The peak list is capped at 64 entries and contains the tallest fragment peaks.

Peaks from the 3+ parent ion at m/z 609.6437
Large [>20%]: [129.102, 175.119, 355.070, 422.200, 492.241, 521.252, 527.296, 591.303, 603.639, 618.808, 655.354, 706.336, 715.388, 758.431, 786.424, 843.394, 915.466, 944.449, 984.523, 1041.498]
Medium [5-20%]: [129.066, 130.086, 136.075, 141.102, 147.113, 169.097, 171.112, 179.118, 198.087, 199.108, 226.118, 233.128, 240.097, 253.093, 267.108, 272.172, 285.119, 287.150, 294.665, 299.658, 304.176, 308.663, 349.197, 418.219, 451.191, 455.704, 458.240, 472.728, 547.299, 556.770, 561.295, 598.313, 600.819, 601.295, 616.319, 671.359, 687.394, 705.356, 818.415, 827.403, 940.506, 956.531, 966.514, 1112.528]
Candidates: {"FRNPTVAPTHDVTTDR": "99%"}
Molecular formula: C78H123N25O26 | Monoisotopic mass: 1825.9071 Da | Matched intensity: 72% | Neutral mass: 1825.909 Da | Order not shown by the fragments: F1-R2, P4-T5, T13-D15
Fragment assignments:
786.424	b7
706.336	y6
422.200	y7++
591.303	y5
175.119	y1
1041.498	y9
715.388	b6
521.252	y9++
843.394	y7
944.449	y8
984.523	b9
758.431	a7
618.808	b11++
492.241	y4
603.639	prec-H2O+++
616.319	b5
956.531	a9
687.394	a6
598.313	b5-H2O
966.514	b9-H2O
556.770	y10++
299.658	b5-H2O++
253.093	internal HD
171.112	internal VA
418.219	b3
472.728	y8++
287.150	b2-NH3
451.191	internal PTHD
1112.528	y10
169.097	internal AP
308.663	b5++
304.176	b2
705.356	y13++
141.102	internal AP-CO
199.108	internal PT
561.295	b10++

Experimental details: Protease used: trypsin. The instrument was Orbitrap Fusion, and the fragmentation method was HCD.